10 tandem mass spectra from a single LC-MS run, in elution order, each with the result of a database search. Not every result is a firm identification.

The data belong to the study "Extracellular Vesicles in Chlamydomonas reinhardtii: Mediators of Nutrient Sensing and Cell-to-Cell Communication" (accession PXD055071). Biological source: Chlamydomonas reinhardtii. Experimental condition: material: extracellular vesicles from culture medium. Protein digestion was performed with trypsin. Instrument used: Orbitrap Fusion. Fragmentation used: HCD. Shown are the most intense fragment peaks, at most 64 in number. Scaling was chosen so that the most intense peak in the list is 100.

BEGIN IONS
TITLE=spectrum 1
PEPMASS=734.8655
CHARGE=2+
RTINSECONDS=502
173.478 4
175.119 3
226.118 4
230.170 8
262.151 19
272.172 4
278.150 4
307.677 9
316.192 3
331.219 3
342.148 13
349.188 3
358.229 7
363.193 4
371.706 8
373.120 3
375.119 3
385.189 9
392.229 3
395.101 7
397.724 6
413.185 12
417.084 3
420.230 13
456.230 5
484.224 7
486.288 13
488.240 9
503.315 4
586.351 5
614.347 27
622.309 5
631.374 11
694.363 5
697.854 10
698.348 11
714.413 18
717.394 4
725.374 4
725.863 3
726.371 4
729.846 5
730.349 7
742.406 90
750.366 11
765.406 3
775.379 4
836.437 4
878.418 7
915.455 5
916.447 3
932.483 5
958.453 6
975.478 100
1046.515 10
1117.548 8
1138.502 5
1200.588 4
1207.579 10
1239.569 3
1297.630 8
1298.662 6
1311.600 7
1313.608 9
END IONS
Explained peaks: y(1) +R = 175.119 | y(2) +S = 262.151 | y(8) = 775.379 | y(11) +AYE = 1138.502 | b(1) +(tmt)-T = 331.219 | b(4) +AYE = 694.363 | b(5) +A = 765.406 | b(6) +A = 836.437 | b(10) = 1207.579 | precursor-H2O++ = 725.863 | cleaved tag = 230.170 | precursor-H2O++ M+1 = 726.371
Peptide call: (tmt)-TAYEAAQGADSR
Confidence: 70%
Also possible: another sequence or form (confidence 30%)
Measured neutral mass: 1467.716 Da

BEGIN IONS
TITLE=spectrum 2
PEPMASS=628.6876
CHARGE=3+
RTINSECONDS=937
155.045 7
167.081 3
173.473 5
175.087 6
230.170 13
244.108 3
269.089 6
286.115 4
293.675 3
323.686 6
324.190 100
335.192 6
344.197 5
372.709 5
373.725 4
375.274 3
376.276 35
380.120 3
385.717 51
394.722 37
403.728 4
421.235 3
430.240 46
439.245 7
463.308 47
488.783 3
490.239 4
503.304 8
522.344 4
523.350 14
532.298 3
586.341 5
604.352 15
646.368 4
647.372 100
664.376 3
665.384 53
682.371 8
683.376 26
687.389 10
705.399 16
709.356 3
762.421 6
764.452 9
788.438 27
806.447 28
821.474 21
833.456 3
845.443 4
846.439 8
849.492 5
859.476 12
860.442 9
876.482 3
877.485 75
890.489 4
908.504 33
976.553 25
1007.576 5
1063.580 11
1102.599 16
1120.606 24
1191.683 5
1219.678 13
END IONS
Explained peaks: y(1) +K(tmt) = 376.276 | y(2) +S = 463.308 | y(3) +W(ox) = 665.384 | y(4) +V = 764.452 | y(5) +G = 821.474 | y(6) +S = 908.504 | y(7) +V = 1007.576 | b(3) +(tmt)-TAT = 503.304 | b(4) +T = 604.352 | b(5) +T = 705.399 | b(6) +T = 806.447 | b(7) +A = 877.485 | b(8) +V = 976.553 | b(9) +S = 1063.580 | b(10) +G = 1120.606 | b(11) +V = 1219.678 | y(3)-H2O = 647.372 | y(3)-H2O++ = 324.190 | y(4)-H2O++ = 373.725 | y(6)-H2O = 890.489 | y(11)-H2O++ = 682.371 | b(4)-H2O = 586.341 | b(5)-H2O = 687.389 | b(6)-H2O = 788.438 | b(7)-H2O = 859.476 | b(10)-H2O = 1102.599 | a(7) = 849.492 | a(11) = 1191.683 | cleaved tag = 230.170
Peptide call: (tmt)-TATTTTAVSGVW(ox)SK(tmt)
Confidence: 90%
Protein's organism: Chlamydomonas reinhardtii | Measured neutral mass: 1883.041 Da

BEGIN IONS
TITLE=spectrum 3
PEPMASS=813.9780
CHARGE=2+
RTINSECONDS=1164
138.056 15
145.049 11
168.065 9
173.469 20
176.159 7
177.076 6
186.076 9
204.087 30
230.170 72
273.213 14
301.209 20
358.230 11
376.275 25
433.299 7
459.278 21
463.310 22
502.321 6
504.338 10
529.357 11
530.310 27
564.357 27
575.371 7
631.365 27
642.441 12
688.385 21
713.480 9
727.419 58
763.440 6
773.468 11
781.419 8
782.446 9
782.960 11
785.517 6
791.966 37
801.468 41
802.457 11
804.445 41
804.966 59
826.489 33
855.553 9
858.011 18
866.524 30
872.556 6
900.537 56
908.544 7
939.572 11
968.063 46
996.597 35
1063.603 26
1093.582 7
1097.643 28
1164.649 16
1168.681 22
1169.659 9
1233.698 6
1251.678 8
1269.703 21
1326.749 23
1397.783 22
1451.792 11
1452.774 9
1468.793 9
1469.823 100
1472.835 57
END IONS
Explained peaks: y(1) +K(tmt) = 376.275 | y(2) +S = 463.310 | y(3) +T = 564.357 | y(4) +Y = 727.419 | y(5) +V = 826.489 | y(6) +L = 939.572 | y(7) +G = 996.597 | y(8) +T = 1097.643 | y(9) +A = 1168.681 | y(11) +GT = 1326.749 | b(1) +(tmt)-A = 301.209 | b(2) +G = 358.230 | b(3) +T = 459.278 | b(4) +A = 530.310 | b(5) +T = 631.365 | b(6) +G = 688.385 | b(7) +L = 801.468 | b(8) +V = 900.537 | b(9) +Y = 1063.603 | b(10) +T = 1164.649 | b(11) +S = 1251.678 | a(1) = 273.213 | a(4) = 502.321 | cleaved tag = 230.170
Peptide call: (tmt)-AGTATGLVYTSK(tmt)
Confidence: 99%
Measured neutral mass: 1625.941 Da

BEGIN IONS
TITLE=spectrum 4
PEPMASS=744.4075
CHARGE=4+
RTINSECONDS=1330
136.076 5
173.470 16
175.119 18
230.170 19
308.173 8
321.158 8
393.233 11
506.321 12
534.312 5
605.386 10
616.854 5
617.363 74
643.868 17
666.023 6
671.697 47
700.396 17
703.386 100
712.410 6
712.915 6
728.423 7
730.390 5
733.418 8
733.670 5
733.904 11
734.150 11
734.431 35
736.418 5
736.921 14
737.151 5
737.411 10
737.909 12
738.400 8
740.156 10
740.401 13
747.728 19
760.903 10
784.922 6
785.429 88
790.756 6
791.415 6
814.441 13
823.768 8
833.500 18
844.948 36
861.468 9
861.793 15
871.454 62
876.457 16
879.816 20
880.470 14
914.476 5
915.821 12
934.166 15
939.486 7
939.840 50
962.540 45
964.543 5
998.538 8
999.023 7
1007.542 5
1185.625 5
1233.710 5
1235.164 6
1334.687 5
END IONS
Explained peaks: y(1) +R = 175.119 | y(4) +PVY = 534.312 | y(8) = 876.457 | y(9) +K(tmt) = 1233.710 | y(9)++ = 617.363 | y(11)++ +GD = 703.386 | y(12)++ +N(deam) = 760.903 | y(14)++ +PA = 844.948 | y(17)+++ +PAR = 671.697 | y(19)+++ +VE = 747.728 | y(20)++ +E = 1185.625 | y(20)+++ = 790.756 | y(21)++ +V = 1235.164 | y(21)+++ = 823.768 | y(22)+++ +L = 861.468 | b(1) +(tmt)-Y = 393.233 | b(2) +L = 506.321 | b(3) +V = 605.386 | b(4) +E = 734.431 | b(5) +V = 833.500 | b(6) +E = 962.540 | b(9)++ +PAR = 643.868 | b(12)++ +PAN(deam) = 785.429 | b(14)++ +GD = 871.454 | b(15)+++ +K(tmt) = 700.396 | b(19)+++ = 814.441 | b(21)+++ +PV = 879.816 | b(22)+++ +Y = 934.166 | y(2)-NH3 = 321.158 | y(15)-NH3++ = 914.476 | y(17)-NH3++ = 998.538 | precursor-NH3++++ = 740.156 | Imm-Y = 136.076 | cleaved tag = 230.170 | precursor-NH3++++ M+1 = 740.401
Peptide call: (tmt)-YLVEVEPARPAN(deam)GDK(tmt)PSASPVYR
Confidence: 99%
Protein's organism: Chlamydomonas reinhardtii | Measured neutral mass: 2973.601 Da

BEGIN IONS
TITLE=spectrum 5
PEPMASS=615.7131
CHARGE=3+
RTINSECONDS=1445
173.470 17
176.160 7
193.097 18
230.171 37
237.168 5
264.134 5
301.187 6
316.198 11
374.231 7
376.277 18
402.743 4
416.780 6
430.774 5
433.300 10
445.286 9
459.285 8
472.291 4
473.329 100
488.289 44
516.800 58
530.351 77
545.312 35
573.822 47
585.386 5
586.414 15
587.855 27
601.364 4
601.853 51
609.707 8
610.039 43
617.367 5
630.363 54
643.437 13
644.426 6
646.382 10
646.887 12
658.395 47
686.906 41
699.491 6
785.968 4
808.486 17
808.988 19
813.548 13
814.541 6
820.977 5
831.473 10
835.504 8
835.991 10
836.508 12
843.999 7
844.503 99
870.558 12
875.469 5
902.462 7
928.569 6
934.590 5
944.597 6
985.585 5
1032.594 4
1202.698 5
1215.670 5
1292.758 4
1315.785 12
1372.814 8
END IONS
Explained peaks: y(1) +K(tmt) = 376.277 | y(2) +P = 473.329 | y(2)++ = 237.168 | y(3) +L = 586.414 | y(4) +L = 699.491 | y(5) +N = 813.548 | y(6) +D(cam) = 985.585 | b(2)++ +(tmt)-K(tmt)C(cam) = 374.231 | b(3)++ +I = 430.774 | b(4) +D(cam) = 1032.594 | b(4)++ = 516.800 | b(5)++ +N = 573.822 | b(6)++ +L = 630.363 | b(7) +L = 1372.814 | b(7)++ = 686.906 | precursor-H2O+++ = 609.707 | precursor-NH3+++ = 610.039 | cleaved tag = 230.171
Peptide call: (tmt)-K(tmt)C(cam)ID(cam)NLLPK(tmt)
Confidence: 70%
Also possible: another sequence or form (confidence 30%)
Measured neutral mass: 1844.117 Da

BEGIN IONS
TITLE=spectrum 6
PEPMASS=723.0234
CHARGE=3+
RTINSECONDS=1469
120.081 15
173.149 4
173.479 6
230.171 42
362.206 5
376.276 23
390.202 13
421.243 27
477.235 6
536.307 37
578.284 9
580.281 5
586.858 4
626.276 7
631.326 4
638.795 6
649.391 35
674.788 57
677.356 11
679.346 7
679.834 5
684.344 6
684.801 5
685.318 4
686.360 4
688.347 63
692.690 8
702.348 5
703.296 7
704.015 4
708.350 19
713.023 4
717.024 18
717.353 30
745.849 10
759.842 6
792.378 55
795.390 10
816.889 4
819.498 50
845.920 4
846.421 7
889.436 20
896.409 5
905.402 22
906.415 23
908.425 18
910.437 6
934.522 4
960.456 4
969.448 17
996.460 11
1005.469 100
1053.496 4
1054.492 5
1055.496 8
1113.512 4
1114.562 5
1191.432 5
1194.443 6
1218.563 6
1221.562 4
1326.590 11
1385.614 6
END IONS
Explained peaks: y(1) +K(tmt) = 376.276 | y(2) +C(cam) = 536.307 | y(3) +I = 649.391 | y(5) +GI = 819.498 | y(9)++ = 631.326 | y(10)++ +N = 688.347 | y(12)++ +VD = 795.390 | y(13)++ +T = 845.920 | y(14)++ +S = 889.436 | b(1) +(tmt)-C(cam) = 390.202 | b(2) +S = 477.235 | b(3) +T = 578.284 | b(4) +V = 677.356 | b(5) +D = 792.378 | b(6) +N = 906.415 | b(7) +F = 1053.496 | y(10)-H2O++ = 679.346 | y(10)-NH3++ = 679.834 | a(1) = 362.206 | precursor-H2O+++ = 717.024 | precursor-NH3+++ = 717.353 | Imm-F = 120.081 | cleaved tag = 230.171 | y(13)++ M+1 = 846.421
Peptide call: (tmt)-C(cam)STVDNFGTDGIIC(cam)K(tmt) with a sodium ion in place of a proton (+21.982 Da) (unlocalised)
Confidence: 90%
Protein's organism: Chlamydomonas reinhardtii | Measured neutral mass: 2166.048 Da

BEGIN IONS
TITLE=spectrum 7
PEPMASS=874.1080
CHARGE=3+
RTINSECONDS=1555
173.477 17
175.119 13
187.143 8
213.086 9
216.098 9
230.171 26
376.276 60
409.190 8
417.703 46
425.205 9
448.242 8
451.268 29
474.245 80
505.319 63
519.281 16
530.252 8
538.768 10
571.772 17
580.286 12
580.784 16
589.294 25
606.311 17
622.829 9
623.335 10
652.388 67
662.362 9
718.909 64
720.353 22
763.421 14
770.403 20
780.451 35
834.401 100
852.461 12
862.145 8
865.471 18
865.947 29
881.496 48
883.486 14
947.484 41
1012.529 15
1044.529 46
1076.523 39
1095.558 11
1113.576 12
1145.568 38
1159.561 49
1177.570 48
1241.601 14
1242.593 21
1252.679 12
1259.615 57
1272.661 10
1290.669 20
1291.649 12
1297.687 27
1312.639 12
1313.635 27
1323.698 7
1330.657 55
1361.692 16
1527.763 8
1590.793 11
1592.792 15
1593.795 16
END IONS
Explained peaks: y(1) +K(tmt) = 376.276 | y(2) +E = 505.319 | y(3) +F = 652.388 | y(4) +Q = 780.451 | y(5) +T = 881.496 | y(6) +M(diox) = 1044.529 | y(7) +T = 1145.568 | y(8) +N = 1259.615 | y(9) +A = 1330.657 | b(2) +(tmt)-AM(ox) = 448.242 | b(3) +A = 519.281 | b(4) +S = 606.311 | b(5) +N = 720.353 | b(6) +N = 834.401 | b(7) +L = 947.484 | b(8) +E = 1076.523 | b(9) +T = 1177.570 | b(10) +I = 1290.669 | b(11) +A = 1361.692 | y(4)-NH3 = 763.421 | y(8)-H2O = 1241.601 | y(8)-NH3 = 1242.593 | y(9)-H2O = 1312.639 | y(9)-NH3 = 1313.635 | y(11)-NH3 = 1527.763 | b(6)-CH4SO = 770.403 | b(7)-CH4SO = 883.486 | b(8)-CH4SO = 1012.529 | b(9)-CH4SO = 1113.576 | b(9)-H2O = 1159.561 | b(10)-H2O = 1272.661 | int. NT = 216.098 | cleaved tag = 230.171
Peptide call: (tmt)-AM(ox)ASNNLETIANTM(diox)TQFEK(tmt)
Confidence: 75%
Also possible: another sequence or form (confidence 25%)
Measured neutral mass: 2619.302 Da

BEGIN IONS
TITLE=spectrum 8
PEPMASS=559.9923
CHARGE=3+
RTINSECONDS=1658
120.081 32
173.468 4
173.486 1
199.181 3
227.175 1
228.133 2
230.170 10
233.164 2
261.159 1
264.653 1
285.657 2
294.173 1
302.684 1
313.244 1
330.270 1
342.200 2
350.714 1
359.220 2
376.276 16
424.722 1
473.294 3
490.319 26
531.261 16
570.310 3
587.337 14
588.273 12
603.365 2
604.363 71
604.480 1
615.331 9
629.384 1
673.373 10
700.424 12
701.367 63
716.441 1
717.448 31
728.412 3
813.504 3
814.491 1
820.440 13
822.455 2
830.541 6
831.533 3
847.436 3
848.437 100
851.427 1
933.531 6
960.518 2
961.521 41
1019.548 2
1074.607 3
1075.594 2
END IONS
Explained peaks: y(1) +K(tmt) = 376.276 | y(2) +N = 490.319 | y(3) +N = 604.363 | y(3)++ = 302.684 | y(4) +I = 717.448 | b(3) +(tmt)-EGN(deam) = 531.261 | b(5) +GL = 701.367 | b(6) +F = 848.437 | b(7) +I = 961.521 | b(8) +I = 1074.607 | y(2)-NH3 = 473.294 | y(3)-NH3 = 587.337 | y(3)-NH3++ = 294.173 | y(4)-NH3 = 700.424 | y(4)-NH3++ = 350.714 | y(5)-NH3 = 813.504 | a(5) = 673.373 | a(6) = 820.440 | a(7) = 933.531 | int. II-CO = 199.181 | int. II = 227.175 | int. IN = 228.133 | int. LF-CO = 233.164 | int. LF = 261.159 | Imm-F = 120.081 | cleaved tag = 230.170
Peptide call: (tmt)-EGN(deam)GLFIINNK(tmt)
Confidence: 98%
Protein's organism: Chlamydomonas reinhardtii | Measured neutral mass: 1676.955 Da

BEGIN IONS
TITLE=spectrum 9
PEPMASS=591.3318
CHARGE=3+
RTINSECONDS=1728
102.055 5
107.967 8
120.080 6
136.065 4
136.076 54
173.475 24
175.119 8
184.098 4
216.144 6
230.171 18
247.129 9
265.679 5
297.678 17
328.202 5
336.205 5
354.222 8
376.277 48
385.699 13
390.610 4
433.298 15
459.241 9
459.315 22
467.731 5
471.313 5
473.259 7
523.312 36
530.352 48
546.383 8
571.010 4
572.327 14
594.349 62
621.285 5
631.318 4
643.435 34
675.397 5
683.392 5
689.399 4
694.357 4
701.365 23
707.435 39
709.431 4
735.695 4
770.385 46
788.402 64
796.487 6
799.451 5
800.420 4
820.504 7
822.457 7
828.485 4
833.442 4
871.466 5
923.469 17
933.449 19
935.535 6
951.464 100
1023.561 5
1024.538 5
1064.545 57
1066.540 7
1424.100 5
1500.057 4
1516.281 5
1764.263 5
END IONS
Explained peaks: y(1) +K(tmt) = 376.277 | y(2) +M(ox) = 523.312 | y(3) +A = 594.349 | y(3)++ = 297.678 | y(4) +I = 707.435 | y(4)++ = 354.222 | y(5) +I = 820.504 | b(2) +(tmt)-ND = 459.241 | b(3) +L = 572.327 | b(4) +E = 701.365 | b(5) +S = 788.402 | b(6) +Y = 951.464 | b(7) +I = 1064.545 | y(2)-CH4SO = 459.315 | y(3)-CH4SO = 530.352 | y(3)-CH4SO++ = 265.679 | y(4)-CH4SO = 643.435 | b(5)-H2O = 770.385 | b(6)-H2O = 933.449 | a(6) = 923.469 | Imm-E = 102.055 | Imm-Y = 136.076 | cleaved tag = 230.171
Peptide call: (tmt)-NDLESYIIAM(ox)K(tmt) at M+1
Confidence: 99%
Protein's organism: Chlamydomonas reinhardtii | Measured neutral mass: 1770.974 Da (M+1 peak)

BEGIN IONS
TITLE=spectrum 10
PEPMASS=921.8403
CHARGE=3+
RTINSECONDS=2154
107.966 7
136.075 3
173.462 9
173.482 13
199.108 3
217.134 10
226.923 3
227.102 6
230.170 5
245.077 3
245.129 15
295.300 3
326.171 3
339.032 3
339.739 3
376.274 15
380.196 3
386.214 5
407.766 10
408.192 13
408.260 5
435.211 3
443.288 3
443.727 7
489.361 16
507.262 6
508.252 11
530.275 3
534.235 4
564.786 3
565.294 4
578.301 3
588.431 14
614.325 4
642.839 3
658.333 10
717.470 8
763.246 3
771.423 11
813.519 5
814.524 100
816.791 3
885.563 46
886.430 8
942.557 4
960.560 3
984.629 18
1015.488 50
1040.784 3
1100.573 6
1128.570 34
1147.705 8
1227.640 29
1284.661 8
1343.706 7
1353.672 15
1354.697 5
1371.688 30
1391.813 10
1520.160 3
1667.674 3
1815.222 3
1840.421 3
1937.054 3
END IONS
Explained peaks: y(1) +K(tmt) = 376.274 | y(2) +L = 489.361 | y(3) +V = 588.431 | y(4) +E = 717.470 | y(5) +P = 814.524 | y(5)++ = 407.766 | y(6) +A = 885.563 | y(6)++ = 443.288 | y(7) +V = 984.629 | y(8) +Y = 1147.705 | y(10) +PF = 1391.813 | b(3) +(tmt)-EGN = 530.275 | b(4) +Q = 658.333 | b(5) +L = 771.423 | b(7) +DE = 1015.488 | b(8) +I = 1128.570 | b(9) +V = 1227.640 | b(10) +G = 1284.661 | b(11) +S = 1371.688 | b(11)-H2O = 1353.672 | a(8) = 1100.573 | a(11) = 1343.706 | int. PE-CO = 199.108 | int. PF-CO = 217.134 | int. PE = 227.102 | int. DE = 245.077 | int. PF = 245.129 | int. PEV = 326.171 | int. PFY = 408.192 | int. PFYV = 507.262 | int. PFYVA = 578.301 | Imm-Y = 136.075 | cleaved tag = 230.170
Peptide call: (tmt)-EGNQLDEIVGSPFYVAPEVLK(tmt) at M+1
Confidence: 99%
Protein's organism: Chlamydomonas reinhardtii | Measured neutral mass: 2762.499 Da (M+1 peak)